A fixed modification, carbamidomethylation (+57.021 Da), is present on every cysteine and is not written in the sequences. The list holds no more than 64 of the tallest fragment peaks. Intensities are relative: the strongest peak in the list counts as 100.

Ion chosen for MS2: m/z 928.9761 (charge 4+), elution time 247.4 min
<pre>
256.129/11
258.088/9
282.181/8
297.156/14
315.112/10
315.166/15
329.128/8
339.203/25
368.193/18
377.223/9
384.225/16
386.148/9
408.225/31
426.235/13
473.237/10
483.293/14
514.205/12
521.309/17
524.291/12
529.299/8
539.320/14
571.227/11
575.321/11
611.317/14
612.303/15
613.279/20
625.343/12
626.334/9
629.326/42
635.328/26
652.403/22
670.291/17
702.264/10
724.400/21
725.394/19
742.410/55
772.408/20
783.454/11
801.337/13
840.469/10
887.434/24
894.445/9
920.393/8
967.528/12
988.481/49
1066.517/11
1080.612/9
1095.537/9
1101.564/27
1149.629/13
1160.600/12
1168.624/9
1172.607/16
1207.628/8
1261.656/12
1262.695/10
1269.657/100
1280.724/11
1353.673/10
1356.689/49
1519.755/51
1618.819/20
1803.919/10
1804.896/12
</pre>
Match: NVTASGVIPQISLIMGPCAGGAVYSPALTDFTFMVK
Confidence: 99%
Mods: only the fixed ones
Formula: C167H266N40O49S3
Calculated mass: 3711.8714 Da
Precursor mass error: +1.0 ppm
Bond coverage: 21 of 35
Taxon: Homo sapiens
Order not shown by the fragments: N1-T3, A4-S5, G6-V7, P9-Q10, S12-L13, I14-G16, P17-A19, G20-A22, M34-K36
Peak annotations:
<pre>
256.129/11 internal SPA
258.088/9 unassigned
282.181/8 internal PAL
297.156/14 b3-H2O
315.112/10 internal GPC
315.166/15 b3
329.128/8 internal PCA
339.203/25 internal IPQ
368.193/18 b4-H2O
377.223/9 y3
384.225/16 unassigned
386.148/9 internal GPCA
408.225/31 unassigned
426.235/13 internal PQIS
473.237/10 b5
483.293/14 unassigned
514.205/12 internal PCAGGA
521.309/17 unassigned
524.291/12 y4
529.299/8 unassigned
539.320/14 internal PQISL
571.227/11 unassigned
575.321/11 unassigned
611.317/14 b7-H2O
612.303/15 b7-NH3
613.279/20 unassigned
625.343/12 y5
626.334/9 unassigned
629.326/42 b7
635.328/26 y11 2+
652.403/22 internal PQISLI
670.291/17 unassigned
702.264/10 unassigned
724.400/21 b8-H2O
725.394/19 unassigned
742.410/55 b8
772.408/20 y6
783.454/11 unassigned
801.337/13 unassigned
840.469/10 unassigned
887.434/24 y7
894.445/9 unassigned
920.393/8 unassigned
967.528/12 b10
988.481/49 y8
1066.517/11 y20 2+
1080.612/9 b11
1095.537/9 unassigned
1101.564/27 y9
1149.629/13 b12-H2O
1160.600/12 unassigned
1168.624/9 unassigned
1172.607/16 y10
1207.628/8 unassigned
1261.656/12 unassigned
1262.695/10 unassigned
1269.657/100 y11
1280.724/11 b13
1353.673/10 unassigned
1356.689/49 y12
1519.755/51 y13
1618.819/20 y14
1803.919/10 y17
1804.896/12 unassigned
</pre>

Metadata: The analysed material came from Homo sapiens. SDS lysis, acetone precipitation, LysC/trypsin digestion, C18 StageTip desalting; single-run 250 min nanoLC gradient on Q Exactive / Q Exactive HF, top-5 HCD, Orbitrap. Protease used: trypsin. Method used for fragmentation: HCD.